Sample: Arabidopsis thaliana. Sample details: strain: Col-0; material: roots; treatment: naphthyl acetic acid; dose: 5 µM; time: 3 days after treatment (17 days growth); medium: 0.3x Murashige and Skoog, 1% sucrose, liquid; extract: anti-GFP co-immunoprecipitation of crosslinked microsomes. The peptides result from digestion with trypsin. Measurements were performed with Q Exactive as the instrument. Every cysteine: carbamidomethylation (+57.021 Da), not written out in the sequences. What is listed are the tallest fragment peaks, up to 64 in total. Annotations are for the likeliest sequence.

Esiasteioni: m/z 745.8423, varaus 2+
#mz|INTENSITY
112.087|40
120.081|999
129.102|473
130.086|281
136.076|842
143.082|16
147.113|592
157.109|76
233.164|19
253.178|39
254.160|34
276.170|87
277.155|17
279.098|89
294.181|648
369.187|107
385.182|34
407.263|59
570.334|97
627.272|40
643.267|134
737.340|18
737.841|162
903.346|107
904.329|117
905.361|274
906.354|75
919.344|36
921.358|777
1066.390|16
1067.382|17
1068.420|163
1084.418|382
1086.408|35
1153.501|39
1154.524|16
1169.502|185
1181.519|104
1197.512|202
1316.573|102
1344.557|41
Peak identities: 147.113 is y(1), 294.181 is y(2), 407.263 is y(3), 570.334 is y(4), 385.182 is b(3), 643.267 is b(5), 921.358 is b(7), 1084.418 is b(8), 1197.512 is b(9), 129.102 is y(1)-H2O, 130.086 is y(1)-NH3, 276.170 is y(2)-H2O, 277.155 is y(2)-NH3, 1316.573 is y(10)-H2O, 903.346 is b(7)-H2O, 904.329 is b(7)-NH3, 1169.502 is a(9), 279.098 is int. YD, 112.087 is immonium R-NH3, 120.081 is immonium F, 136.076 is immonium Y
ID: RP(+15.99)DEEYDYLFK
Certainty: low, 40%